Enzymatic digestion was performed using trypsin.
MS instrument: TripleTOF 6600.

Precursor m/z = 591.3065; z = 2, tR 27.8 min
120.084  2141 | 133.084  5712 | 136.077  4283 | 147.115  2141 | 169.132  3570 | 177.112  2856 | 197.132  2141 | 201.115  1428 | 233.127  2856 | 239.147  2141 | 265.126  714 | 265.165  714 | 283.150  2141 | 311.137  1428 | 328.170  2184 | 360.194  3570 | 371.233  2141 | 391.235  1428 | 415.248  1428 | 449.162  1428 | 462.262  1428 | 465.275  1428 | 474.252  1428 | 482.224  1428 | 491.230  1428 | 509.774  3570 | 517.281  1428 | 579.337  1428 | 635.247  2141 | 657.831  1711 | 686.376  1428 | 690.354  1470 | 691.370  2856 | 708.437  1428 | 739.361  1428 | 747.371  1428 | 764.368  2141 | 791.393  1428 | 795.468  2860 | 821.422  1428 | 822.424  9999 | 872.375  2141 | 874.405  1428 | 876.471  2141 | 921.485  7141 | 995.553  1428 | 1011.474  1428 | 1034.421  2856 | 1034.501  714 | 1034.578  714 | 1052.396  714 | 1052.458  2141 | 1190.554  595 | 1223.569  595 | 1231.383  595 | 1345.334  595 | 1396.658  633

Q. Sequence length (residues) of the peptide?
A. Length: 10 residues.

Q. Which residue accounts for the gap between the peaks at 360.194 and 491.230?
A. They sit 131.036 apart, and that matches methionine (M) (residue mass 131.040).

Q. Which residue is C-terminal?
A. Residue: lysine (K).

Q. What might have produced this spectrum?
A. YPVMTQALMK
Posterior probability: 0.99
Other possibilities: none

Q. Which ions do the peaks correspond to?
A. 136.077 -> imm. Y, 147.115 -> y1, 233.127 -> a2, 328.170 -> internal PVM, 360.194 -> b3, 391.235 -> y3, 491.230 -> b4, 509.774 -> y9(2+), 691.370 -> y6, 822.424 -> y7, 921.485 -> y8

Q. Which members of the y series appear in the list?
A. y1, y3, y6, y7, y8 and y9.

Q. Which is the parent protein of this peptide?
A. Alpha-galactosidase (LOC101503593, A0A1S2XRR9), residues 185 to 194.

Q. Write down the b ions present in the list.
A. b3 and b4.

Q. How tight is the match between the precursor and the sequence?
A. The error is 0.0 ppm relative to the theoretical m/z of 591.3065.